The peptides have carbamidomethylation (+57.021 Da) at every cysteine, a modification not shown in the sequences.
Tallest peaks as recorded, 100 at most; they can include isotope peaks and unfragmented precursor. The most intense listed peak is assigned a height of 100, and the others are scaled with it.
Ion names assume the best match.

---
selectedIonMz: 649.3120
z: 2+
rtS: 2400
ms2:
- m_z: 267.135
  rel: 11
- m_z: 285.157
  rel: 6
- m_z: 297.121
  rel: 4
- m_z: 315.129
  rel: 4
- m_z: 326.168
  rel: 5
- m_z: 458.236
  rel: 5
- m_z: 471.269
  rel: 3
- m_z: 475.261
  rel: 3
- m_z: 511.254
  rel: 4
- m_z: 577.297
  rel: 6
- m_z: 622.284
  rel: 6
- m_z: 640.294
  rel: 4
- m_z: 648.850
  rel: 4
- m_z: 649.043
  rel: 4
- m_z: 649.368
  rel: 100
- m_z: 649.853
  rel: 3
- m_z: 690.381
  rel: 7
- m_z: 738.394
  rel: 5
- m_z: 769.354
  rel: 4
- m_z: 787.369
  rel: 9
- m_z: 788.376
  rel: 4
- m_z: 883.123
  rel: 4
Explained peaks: 267.14: y2, 511.25: y4, 315.13: b3, 640.29: b6, 787.37: b7, 297.12: b3-H2O, 622.28: b6-H2O, 769.35: b7-H2O, 788.38: b7 M+1
Top candidate: QGEPIDFPFTF
Confidence: good, 90%
Other candidates: none in contention
Modifications: none; Calculated monoisotopic mass: 1296.6027 Da; Share of listed intensity explained: 25%; Bond coverage: 4 of 10; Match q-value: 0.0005; Observed mass: 1296.609 Da; Order taken from the database: Q1-E3, P4-D6, P8-F9, T10-F11

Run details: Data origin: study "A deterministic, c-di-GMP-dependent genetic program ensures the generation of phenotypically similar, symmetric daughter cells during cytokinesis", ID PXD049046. Sample origin: Myxococcus xanthus. Sample details: material: cells; treatment: biotin 100 µM and cephalexin 35 µg/ml; time: 4 h; medium: 1% CTT liquid medium; extract: streptavidin enrichment of biotinylated proteins, on-bead tryptic digest. Proteins were subjected to digestion with trypsin. The instrument was Orbitrap Exploris 480, and the fragmentation method was HCD.